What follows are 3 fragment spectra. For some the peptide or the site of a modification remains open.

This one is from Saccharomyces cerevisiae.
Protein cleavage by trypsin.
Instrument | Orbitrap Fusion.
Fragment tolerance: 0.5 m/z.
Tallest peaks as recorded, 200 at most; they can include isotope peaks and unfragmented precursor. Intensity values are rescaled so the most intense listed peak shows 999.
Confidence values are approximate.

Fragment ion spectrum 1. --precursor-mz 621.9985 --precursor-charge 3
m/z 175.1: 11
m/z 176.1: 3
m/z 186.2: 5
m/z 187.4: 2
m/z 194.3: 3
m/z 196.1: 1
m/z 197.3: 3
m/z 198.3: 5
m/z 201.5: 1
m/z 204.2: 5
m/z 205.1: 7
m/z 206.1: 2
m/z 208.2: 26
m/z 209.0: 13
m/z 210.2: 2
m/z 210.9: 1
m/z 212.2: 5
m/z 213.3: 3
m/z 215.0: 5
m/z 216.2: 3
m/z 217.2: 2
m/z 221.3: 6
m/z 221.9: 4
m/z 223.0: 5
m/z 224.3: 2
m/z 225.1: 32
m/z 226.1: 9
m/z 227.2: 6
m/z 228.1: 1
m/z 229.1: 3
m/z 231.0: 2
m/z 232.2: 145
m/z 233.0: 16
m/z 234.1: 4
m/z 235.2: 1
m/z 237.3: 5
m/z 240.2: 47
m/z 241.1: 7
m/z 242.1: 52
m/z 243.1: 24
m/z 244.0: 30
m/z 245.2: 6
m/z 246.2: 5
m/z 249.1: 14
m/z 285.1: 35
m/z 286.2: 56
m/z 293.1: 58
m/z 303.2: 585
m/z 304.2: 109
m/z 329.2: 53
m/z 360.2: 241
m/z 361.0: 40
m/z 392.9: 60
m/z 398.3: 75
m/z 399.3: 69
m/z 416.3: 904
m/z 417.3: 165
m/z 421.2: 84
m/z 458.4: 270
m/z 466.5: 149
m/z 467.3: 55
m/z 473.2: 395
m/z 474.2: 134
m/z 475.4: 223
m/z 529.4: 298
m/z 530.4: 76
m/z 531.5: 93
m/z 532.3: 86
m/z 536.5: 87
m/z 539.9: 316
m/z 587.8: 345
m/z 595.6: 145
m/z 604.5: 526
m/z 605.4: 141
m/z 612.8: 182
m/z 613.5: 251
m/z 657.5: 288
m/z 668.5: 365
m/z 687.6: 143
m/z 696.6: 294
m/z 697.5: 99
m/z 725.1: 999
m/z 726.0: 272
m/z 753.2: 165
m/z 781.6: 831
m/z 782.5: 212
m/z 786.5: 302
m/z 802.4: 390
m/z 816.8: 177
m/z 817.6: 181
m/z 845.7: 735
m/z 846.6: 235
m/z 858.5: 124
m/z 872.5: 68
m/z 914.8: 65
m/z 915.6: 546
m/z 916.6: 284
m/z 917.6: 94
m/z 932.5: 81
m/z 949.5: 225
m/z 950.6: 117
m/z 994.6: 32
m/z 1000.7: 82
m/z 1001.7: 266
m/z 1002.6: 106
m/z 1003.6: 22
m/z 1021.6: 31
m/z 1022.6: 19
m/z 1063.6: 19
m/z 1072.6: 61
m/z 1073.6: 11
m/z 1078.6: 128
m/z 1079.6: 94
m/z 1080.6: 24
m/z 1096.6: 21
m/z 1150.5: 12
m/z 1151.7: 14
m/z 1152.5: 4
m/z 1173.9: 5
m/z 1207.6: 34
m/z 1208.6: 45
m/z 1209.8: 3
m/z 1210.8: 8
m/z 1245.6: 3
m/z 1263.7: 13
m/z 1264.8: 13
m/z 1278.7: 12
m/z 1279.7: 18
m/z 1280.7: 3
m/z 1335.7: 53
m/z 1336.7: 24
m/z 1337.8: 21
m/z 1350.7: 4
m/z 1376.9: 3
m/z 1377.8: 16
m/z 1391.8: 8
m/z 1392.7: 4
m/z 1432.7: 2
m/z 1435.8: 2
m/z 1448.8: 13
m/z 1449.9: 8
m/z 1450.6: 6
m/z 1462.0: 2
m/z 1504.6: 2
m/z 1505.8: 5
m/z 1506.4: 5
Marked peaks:
- 240.2: b2-NH3
- 285.1: y2-H2O
- 286.2: y2-NH3
- 303.2: y2
- 329.2: y5++
- 392.9: b7-H2O++
- 398.3: y3-H2O
- 416.3: y3
- 417.3: y3 iso1
- 458.4: b8++
- 466.5: y7-H2O++
- 473.2: b4
- 474.2: b4 iso1
- 475.4: y7++
- 529.4: y4
- 530.4: y4 iso1
- 532.3: y8++
- 539.9: b9++
- 595.6: b10-H2O++
- 604.5: b10++
- 657.5: y5
- 668.5: b11++
- 687.6: y11-H2O++
- 696.6: y11++
- 725.1: b12++
- 781.6: b13++
- 786.5: y6
- 802.4: b7
- 845.7: b14++
- 915.6: b8
- 916.6: b8 iso1
- 932.5: y7-NH3
- 949.5: y7
- 950.6: y7 iso1
- 1078.6: b9
- 1079.6: b9 iso1
- 1207.6: b10
- 1335.7: b11
- 1336.7: b11 iso1
Match: (cam)-KADTDTLLYEQIIQR
Chance of being right: 0.50
Next best: K(cam)ADTDTLLYEQIIQR, 0.15; KAD(cam)TDTLLYEQIIQR, 0.05
Same sequence; the site is what is uncertain.
Neutral mass: 1862.974 Da

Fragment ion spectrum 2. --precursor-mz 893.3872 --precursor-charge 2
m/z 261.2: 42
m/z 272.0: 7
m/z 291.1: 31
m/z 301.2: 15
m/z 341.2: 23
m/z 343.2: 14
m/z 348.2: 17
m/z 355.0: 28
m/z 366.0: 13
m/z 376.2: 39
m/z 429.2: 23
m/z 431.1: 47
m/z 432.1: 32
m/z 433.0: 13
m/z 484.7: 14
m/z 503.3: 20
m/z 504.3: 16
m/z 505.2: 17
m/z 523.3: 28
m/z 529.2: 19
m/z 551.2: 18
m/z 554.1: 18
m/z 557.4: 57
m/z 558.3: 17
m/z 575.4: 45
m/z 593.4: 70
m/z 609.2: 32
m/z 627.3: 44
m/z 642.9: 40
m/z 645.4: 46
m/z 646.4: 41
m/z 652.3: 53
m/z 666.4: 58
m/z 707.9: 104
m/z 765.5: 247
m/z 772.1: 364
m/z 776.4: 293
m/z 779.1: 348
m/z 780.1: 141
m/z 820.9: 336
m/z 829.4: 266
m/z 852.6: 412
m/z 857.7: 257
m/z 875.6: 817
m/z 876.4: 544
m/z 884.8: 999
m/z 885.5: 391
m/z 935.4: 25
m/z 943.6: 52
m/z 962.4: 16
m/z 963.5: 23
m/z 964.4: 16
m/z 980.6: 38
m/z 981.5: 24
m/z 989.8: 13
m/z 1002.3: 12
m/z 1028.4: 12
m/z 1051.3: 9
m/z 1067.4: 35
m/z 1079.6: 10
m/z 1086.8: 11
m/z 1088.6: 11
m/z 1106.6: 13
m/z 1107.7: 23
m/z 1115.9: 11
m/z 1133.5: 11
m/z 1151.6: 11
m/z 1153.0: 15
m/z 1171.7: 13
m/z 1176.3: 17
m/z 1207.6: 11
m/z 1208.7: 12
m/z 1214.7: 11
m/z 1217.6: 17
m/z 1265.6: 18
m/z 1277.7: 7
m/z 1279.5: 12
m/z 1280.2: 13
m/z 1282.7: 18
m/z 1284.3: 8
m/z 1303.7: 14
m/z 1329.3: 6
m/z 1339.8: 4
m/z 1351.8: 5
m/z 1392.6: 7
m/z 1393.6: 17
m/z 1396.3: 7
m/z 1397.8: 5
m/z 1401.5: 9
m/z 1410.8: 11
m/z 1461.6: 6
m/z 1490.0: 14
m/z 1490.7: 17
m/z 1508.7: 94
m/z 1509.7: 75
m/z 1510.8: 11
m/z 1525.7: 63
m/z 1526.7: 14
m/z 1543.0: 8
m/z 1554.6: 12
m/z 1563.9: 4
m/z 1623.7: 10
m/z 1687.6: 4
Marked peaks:
- 261.2: y2
- 376.2: y3
- 523.3: a5
- 652.3: a6
- 772.1: y13++
- 829.4: y14++
- 884.8: prec-H2O++
- 943.6: y8
- 963.5: b8-NH3
- 964.4: b8-NH3 iso1
- 1067.4: b9
- 1508.7: b13-NH3
- 1509.7: b13-NH3 iso1
Match: QDGSYT(fo)YHSTNKDNK
Chance of being right: 0.70
Next best: QDGS(fo)YTYHSTNKDNK, 0.20
Same sequence; the site is what is uncertain.
Taxon: Saccharomyces cerevisiae
Neutral mass: 1784.760 Da

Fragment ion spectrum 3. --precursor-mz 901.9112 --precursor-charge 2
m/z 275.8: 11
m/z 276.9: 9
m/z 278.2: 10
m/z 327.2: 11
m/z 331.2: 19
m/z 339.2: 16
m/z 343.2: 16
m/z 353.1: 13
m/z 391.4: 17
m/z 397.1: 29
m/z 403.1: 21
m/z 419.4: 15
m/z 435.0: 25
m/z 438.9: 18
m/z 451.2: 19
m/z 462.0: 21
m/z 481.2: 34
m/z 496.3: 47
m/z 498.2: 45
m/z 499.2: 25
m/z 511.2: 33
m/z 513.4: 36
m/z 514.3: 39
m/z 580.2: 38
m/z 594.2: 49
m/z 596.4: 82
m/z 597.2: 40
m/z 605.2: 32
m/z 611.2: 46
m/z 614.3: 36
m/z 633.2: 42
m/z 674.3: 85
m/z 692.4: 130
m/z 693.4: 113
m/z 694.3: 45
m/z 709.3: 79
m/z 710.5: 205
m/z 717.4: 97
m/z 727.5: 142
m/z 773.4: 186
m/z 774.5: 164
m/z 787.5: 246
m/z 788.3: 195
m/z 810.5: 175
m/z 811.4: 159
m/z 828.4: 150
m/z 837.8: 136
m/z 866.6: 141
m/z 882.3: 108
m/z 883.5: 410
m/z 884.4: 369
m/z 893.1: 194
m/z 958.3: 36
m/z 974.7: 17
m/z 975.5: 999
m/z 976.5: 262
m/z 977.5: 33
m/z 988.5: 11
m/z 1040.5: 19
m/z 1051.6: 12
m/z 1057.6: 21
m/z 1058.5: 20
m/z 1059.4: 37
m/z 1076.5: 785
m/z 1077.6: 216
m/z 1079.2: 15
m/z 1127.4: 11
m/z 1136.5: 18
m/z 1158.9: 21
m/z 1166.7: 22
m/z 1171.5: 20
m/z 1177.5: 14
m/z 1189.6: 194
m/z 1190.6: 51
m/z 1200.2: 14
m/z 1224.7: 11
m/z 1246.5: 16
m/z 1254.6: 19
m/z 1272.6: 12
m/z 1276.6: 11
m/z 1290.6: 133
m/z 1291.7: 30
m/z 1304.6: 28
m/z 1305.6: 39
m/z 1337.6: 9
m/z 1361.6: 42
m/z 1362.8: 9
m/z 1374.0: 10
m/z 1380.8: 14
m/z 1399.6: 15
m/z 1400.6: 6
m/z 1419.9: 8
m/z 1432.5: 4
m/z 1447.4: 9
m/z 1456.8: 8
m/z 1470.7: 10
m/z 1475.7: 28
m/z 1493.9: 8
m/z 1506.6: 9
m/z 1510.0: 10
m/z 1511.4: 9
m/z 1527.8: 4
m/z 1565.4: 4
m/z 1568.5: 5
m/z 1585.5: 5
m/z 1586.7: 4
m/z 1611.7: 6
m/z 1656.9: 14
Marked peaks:
- 496.3: b5-NH3
- 513.4: b5
- 596.4: b6-H2O
- 614.3: b6
- 709.3: b7-H2O
- 710.5: b7-NH3
- 727.5: b7
- 810.5: b8-H2O
- 828.4: b8
- 893.1: prec-H2O++
- 975.5: y8
- 976.5: y8 iso1
- 1059.4: y9-NH3
- 1076.5: y9
- 1077.6: y9 iso1
- 1189.6: y10
- 1190.6: y10 iso1
- 1290.6: y11
- 1291.7: y11 iso1
- 1361.6: y12
- 1362.8: y12 iso1
- 1475.7: y13
Match: VNNNATLTPNDSND(cam)EK
Chance of being right: 0.45
Next best: VNNNATLTPNDSNDE(cam)K, 0.15; VNNNATLTPND(cam)SNDEK, 0.10
Same sequence; the site is what is uncertain.
Neutral mass: 1801.808 Da